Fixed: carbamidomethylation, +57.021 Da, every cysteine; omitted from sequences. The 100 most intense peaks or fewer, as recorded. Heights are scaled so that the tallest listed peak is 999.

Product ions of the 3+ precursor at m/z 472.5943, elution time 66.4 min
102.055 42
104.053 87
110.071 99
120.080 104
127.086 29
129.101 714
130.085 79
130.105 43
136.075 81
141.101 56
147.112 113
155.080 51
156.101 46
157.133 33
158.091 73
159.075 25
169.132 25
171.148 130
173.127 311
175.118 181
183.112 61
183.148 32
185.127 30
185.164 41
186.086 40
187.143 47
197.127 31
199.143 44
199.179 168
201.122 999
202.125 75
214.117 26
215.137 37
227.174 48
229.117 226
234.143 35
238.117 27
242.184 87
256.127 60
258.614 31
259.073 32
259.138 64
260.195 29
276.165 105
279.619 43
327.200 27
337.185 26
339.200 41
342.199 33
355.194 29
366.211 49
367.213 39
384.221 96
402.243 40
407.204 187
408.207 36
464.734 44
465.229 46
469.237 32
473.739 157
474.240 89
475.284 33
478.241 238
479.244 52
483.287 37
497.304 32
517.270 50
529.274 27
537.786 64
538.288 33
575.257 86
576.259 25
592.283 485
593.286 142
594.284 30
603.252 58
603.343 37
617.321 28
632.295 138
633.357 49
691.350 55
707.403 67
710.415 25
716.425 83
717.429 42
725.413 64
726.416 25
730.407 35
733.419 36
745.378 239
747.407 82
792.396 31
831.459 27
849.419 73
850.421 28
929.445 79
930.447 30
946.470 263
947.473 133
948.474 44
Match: DLLKPGTVNAMTR
Estimated confidence: confident
Calculated monoisotopic mass: 1414.7602 Da
Matched intensity: 56%
Backbone bonds with an ion: 11 of 12
Protein's organism: Sparus aurata
Observed mass: 1414.761 Da
Residues the ladder does not order: D1-L2
Annotated peaks: imm M at 104.05 | int. PG-CO at 127.09 | int. PG at 155.08 | y1-NH3 at 158.09 | int. GT at 159.08 | y1 at 175.12 | int. NA at 186.09 | int. LL-CO at 199.18 | a2 at 201.12 | a2 isotope at 202.13 | int. VN at 214.12 | int. LL at 227.17 | b2 at 229.12 | int. PGT-H2O at 238.12 | int. LK at 242.18 | int. PGT at 256.13 | y2-NH3 at 259.14 | y2 at 276.17 | b3 at 342.20 | int. PGTV at 355.19 | int. KPGT at 384.22 | y3 at 407.20 | y3 isotope at 408.21 | y9-H2O++ at 464.73 | y9-NH3++ at 465.23 | int. PGTVN at 469.24 | y4 at 478.24 | y4 isotope at 479.24 | y10-NH3++ at 529.27 | y10++ at 537.79 | y10++ isotope at 538.29 | y5-NH3 at 575.26 | y5-NH3 isotope at 576.26 | y5 at 592.28 | y5 isotope at 593.29 | y5 2nd isotope at 594.28 | y6 at 691.35 | b7-H2O at 707.40 | b7 at 725.41 | b7 isotope at 726.42 | y7 at 792.40 | y8 at 849.42 | y8 isotope at 850.42 | y9-NH3 at 929.45 | y9-NH3 isotope at 930.45 | y9 at 946.47 | y9 isotope at 947.47 | y9 2nd isotope at 948.47

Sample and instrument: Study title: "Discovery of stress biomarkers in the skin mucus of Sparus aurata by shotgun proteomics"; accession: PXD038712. Sample source (organism): Sparus aurata. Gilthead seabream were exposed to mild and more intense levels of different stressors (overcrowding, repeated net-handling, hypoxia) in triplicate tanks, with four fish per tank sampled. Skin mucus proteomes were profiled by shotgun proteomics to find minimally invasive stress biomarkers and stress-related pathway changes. The sample: material: skin mucus; treatment: hypoxia. The proteins had been digested by trypsin. Mass spectrometer used: Q Exactive.